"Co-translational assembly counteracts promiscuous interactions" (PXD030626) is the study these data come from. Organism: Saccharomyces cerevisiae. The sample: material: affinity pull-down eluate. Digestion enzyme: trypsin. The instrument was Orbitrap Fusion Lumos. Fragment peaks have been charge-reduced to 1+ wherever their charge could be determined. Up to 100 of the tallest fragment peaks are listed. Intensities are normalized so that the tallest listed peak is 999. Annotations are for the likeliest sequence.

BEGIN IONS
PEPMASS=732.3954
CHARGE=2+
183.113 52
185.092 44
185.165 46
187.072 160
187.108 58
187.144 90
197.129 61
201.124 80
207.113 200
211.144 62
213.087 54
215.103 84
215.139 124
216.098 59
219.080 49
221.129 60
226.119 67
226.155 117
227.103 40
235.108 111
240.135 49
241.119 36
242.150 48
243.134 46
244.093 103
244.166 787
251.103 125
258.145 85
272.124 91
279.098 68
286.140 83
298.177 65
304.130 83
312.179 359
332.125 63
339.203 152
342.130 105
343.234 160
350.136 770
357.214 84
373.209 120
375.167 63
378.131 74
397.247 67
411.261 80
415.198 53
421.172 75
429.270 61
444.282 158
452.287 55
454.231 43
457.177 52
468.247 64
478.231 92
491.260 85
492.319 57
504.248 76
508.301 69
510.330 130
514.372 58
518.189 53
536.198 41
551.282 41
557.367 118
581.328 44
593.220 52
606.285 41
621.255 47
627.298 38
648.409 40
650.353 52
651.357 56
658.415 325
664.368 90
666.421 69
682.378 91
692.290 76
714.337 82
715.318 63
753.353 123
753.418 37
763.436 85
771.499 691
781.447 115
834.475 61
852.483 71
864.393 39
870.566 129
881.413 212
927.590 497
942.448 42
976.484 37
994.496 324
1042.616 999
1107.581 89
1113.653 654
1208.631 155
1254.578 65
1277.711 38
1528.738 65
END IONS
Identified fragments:
- y5, 491.260
- y6, 606.285
- y7, 753.353
- y8, 881.413
- y9, 994.496
- y10, 1107.581
- y11, 1208.631
- b4, 357.214
- y8-NH3, 864.393
- y9-H2O, 976.484
- b4-H2O, 339.203
- b5-H2O, 452.287
Putative peptide: AAITLLQFDGTGTR (prob. 90%)
Modified residues: none | Precursor error: -1.2 ppm | Share of listed intensity explained: 11% | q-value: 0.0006 | Organism: Saccharomyces cerevisiae